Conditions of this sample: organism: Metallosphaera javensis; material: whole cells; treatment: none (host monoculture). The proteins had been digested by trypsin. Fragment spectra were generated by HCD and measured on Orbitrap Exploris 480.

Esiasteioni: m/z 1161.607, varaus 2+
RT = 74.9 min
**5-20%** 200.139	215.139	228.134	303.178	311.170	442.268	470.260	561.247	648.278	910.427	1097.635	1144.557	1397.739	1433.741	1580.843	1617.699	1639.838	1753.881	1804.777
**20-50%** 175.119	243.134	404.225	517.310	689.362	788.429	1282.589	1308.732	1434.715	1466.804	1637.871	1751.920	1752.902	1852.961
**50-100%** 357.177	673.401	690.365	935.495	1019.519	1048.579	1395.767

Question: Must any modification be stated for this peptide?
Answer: No, there is none to report.

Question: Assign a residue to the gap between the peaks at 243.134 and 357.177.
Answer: The difference is 114.043, which corresponds to asparagine (N), residue mass 114.043.

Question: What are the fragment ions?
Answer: 175.12 (y1 +R) | 303.18 (y2 +Q) | 404.23 (y3 +T) | 517.31 (y4 +I) | 673.40 (y6 +GV) | 788.43 (y7 +D) | 935.50 (y8 +F) | 1048.58 (y9 +I) | 1308.73 (y11 +FI) | 1395.77 (y12 +S) | 1466.80 (y13 +A) | 1580.84 (y14 +N) | 1637.87 (y15 +G) | 1751.92 (y16 +N) | 1852.96 (y17 +T) | 243.13 (b2 +LE) | 357.18 (b3 +N) | 470.26 (b4 +L) | 910.43 (b9-NH3) | 215.14 (a2) | 442.27 (a4) | 200.14 (int. NL-CO) | 228.13 (int. NL)

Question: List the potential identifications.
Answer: LENLTNGNASFIIFDGVITQR - 99%